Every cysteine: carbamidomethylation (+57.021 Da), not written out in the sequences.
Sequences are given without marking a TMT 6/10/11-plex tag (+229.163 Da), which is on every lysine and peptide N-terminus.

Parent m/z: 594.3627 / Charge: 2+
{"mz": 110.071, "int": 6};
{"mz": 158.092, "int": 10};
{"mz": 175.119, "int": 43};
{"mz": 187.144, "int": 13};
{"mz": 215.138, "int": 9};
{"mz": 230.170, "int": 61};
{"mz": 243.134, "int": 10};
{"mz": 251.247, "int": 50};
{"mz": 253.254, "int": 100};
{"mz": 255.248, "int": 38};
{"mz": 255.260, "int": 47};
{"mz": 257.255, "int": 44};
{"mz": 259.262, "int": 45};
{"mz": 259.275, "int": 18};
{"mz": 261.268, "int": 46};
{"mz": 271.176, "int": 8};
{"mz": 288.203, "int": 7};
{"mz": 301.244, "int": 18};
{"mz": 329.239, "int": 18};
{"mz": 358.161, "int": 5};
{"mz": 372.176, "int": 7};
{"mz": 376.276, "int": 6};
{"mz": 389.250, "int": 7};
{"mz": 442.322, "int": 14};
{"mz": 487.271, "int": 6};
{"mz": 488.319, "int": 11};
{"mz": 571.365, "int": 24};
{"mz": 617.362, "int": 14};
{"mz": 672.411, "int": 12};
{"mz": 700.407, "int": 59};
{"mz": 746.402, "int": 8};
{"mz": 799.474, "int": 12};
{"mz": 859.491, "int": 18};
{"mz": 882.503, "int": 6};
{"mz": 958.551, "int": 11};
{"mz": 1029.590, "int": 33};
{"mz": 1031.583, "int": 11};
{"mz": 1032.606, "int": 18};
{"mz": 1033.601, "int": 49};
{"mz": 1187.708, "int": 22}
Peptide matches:
- VIEEVTLR (99%)
Modified residues: only the fixed ones; Chemical formula: C50[13C]4H95N12[15N]O16; Error: -1.3 ppm; Share of listed intensity explained: 38%; Cleavages seen: 7 of 7; Neutral mass: 1186.711 Da; Order taken from the database: none
Assigned peaks: [(230.170, "intact tag"), (700.407, "b4"), (175.119, "y1"), (571.365, "b3"), (329.239, "b1"), (859.491, "y7"), (301.244, "a1"), (617.362, "y5"), (442.322, "b2"), (672.411, "a4"), (799.474, "b5"), (488.319, "y4"), (158.092, "y1-NH3"), (746.402, "y6"), (271.176, "y2-NH3"), (372.176, "int(IEE)"), (288.203, "y2"), (389.250, "y3"), (358.161, "int(EEV)")]

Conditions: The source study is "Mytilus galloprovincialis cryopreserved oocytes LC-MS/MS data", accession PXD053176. Organism: Mytilus galloprovincialis. The sample: material: oocytes; multiplexed conditions: seawater control, DMSO 1.5 M, ethylene glycol 1.5 M, each cryoprotectant with flash freezing or monitored slow freezing; fraction: 3. Cleaved with trypsin. These spectra were measured on LTQ Orbitrap Elite.